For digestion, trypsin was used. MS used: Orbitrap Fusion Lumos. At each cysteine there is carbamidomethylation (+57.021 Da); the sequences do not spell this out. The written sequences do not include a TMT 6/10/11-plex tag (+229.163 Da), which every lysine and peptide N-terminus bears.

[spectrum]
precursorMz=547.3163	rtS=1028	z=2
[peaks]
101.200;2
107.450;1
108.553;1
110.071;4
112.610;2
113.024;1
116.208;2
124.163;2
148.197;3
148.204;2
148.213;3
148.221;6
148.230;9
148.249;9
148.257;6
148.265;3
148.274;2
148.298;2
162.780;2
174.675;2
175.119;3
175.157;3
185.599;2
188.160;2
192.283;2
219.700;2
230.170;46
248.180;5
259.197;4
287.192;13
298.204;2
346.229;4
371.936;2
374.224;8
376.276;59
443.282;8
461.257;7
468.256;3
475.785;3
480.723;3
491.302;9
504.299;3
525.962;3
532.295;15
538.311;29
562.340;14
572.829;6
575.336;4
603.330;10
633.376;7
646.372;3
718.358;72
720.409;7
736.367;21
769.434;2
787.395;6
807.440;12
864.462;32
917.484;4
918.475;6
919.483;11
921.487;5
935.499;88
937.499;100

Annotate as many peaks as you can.
y1 +K = 376.276 | y2 +D = 491.302 | y3 +A = 562.340 | y4 +A = 633.376 | y5 +S = 720.409 | y6 +S = 807.440 | b1 +G = 287.192 | b2 +S = 374.224 | b3 +S = 461.257 | b4 +A = 532.295 | b5 +A = 603.330 | b6 +D = 718.358 | a1 = 259.197 | a2 = 346.229 | a4 = 504.299 | a5 = 575.336 | p-H2O 2+ = 538.311 | intact tag = 230.170

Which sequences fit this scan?
GSSAADK - 99%